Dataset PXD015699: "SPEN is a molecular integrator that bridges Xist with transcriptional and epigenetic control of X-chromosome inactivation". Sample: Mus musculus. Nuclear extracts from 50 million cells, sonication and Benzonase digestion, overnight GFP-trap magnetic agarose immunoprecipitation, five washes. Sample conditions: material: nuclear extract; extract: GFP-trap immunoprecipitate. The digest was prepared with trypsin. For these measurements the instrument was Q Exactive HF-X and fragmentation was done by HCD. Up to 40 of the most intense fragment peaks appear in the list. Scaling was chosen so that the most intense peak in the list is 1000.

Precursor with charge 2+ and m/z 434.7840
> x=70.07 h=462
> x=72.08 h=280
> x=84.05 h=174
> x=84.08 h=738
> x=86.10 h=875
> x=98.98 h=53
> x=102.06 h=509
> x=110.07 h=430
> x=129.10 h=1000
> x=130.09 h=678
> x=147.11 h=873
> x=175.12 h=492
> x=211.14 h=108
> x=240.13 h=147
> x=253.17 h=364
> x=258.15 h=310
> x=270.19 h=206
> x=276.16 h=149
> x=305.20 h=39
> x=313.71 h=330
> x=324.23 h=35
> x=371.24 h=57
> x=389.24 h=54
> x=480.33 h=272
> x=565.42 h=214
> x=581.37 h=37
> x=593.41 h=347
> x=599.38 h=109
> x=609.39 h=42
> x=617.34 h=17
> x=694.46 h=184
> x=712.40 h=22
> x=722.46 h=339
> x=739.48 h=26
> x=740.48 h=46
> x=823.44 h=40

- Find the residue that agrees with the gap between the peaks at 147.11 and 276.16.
  The difference is 129.05, which corresponds to glutamate (E), residue mass 129.04.

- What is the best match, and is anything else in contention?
  LRPLLEK
Match confidence: 98%
Not ruled out: none

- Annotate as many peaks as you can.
  147.11  y1
276.16  y2
389.24  y3
599.38  y5
270.19  b2
480.33  b4
593.41  b5
722.46  b6
129.10  y1-H2O
130.09  y1-NH3
258.15  y2-H2O
581.37  y5-H2O
253.17  b2-NH3
565.42  a5
694.46  a6
211.14  PL internal
324.23  PLL internal
70.07  imm P
84.05  imm E-H2O
84.08  imm K-NH3
86.10  imm L/I
102.06  imm E

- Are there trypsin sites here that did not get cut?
  Missed cleavages: none.

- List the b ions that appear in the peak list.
  b2, b4, b5 and b6.

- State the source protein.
  POU domain, class 5, transcription factor 1 (Pou5f1, P20263), residues 193 to 199.